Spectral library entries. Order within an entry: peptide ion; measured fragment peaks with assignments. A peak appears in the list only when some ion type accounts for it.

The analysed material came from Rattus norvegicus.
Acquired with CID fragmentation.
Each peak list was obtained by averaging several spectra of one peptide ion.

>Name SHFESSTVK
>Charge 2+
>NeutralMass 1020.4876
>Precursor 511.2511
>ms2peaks
225.10: 100% "b2"; 372.17: 35% "b3"; 501.20: 21% "b4"; 521.30: 18% "y5"
650.33: 24% "y6"; 758.30: 21% "b7-H2O"; 776.30: 13% "b7"; 779.40: 18% "y7-H2O"
797.40: 82% "y7"
Confidence in the match: 0.99

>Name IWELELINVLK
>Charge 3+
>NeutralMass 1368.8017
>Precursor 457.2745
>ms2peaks
243.13: 42% "EL internal"; 260.20: 47% "y2"; 272.17: 42% "a2"; 300.17: 80% "b2"
316.13: 34% "WE internal"; 327.20: 33% "INV internal"; 359.27: 21% "y3"; 429.20: 80% "b3"
473.30: 100% "y4"; 514.30: 15% "a4"; 542.30: 34% "b4"; 586.40: 80% "y5"
671.33: 65% "b5"; 699.47: 59% "y6"; 784.43: 44% "b6"
Confidence in the match: 0.99